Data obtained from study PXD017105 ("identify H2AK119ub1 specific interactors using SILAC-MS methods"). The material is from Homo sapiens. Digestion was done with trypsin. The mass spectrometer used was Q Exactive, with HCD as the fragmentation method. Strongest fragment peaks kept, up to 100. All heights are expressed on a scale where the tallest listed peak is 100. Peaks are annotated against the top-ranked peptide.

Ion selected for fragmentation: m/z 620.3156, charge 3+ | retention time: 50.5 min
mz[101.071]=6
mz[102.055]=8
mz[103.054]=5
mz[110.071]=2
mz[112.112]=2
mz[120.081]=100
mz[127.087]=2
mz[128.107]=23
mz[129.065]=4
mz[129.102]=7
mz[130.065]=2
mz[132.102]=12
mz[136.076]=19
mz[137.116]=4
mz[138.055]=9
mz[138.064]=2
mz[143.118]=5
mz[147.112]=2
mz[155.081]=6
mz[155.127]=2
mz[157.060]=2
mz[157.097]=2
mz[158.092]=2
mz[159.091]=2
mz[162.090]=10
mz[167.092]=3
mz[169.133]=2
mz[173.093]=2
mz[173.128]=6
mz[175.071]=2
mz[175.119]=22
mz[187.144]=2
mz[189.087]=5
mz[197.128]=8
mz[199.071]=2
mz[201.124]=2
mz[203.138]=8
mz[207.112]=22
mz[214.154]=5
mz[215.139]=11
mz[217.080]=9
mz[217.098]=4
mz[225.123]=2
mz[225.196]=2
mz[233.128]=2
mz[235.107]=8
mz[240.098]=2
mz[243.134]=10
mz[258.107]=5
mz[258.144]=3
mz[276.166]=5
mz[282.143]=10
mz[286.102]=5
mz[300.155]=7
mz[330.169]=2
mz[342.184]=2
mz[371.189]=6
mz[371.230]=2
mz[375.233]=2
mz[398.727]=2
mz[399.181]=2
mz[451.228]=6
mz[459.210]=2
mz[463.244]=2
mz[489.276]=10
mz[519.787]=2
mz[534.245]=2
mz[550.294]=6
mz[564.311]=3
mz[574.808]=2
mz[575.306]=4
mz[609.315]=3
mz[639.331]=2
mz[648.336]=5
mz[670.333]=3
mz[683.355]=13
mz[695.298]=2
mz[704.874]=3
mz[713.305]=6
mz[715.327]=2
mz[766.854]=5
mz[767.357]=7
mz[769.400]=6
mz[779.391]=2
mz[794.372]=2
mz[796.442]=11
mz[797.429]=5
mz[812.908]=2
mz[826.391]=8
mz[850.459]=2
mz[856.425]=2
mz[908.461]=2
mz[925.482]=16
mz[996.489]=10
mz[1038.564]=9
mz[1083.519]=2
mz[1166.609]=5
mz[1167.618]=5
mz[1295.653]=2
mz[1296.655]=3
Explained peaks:
mz,ion
175.119,y1
375.233,y3
489.276,y4
683.355,y5
342.184,y5++
796.442,y6
398.727,y6++
925.482,y7
463.244,y7++
1038.564,y8
519.787,y8++
1295.653,y10
648.336,y10++
704.874,y11++
769.400,y12++
812.908,y13++
856.425,y14++
235.107,b2
158.092,y1-NH3
908.461,y7-NH3
574.808,y9-H2O++
575.306,y9-NH3++
639.331,y10-H2O++
217.098,b2-H2O
207.112,a2
157.060,int(SS-H2O)
173.128,int(SI-CO)
175.071,int(SS)
189.087,int(SE-CO)
199.071,int(SE-H2O)
201.124,int(SI)
215.139,int(EL-CO)
217.080,int(SE)
225.123,int(EL-H2O)
240.098,int(EQ-H2O)
243.134,int(EL)
258.107,int(EQ)
371.189,int(LEQ)
459.210,int(SELE)
550.294,int(IELH(+57.02))
101.071,Q immonium
102.055,E immonium
110.071,H immonium
120.081,F immonium
1296.655,y10 M+1
Peptide call: FSSELEQIELH(+57.02)NSIR (90%)
Modified residues: carbamidomethylation on H11
Calculated monoisotopic mass: 1857.9221 Da
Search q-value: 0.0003
Protein match: Translation machinery-associated protein 16 (TMA16, Q96EY4)
Measured neutral mass: 1857.925 Da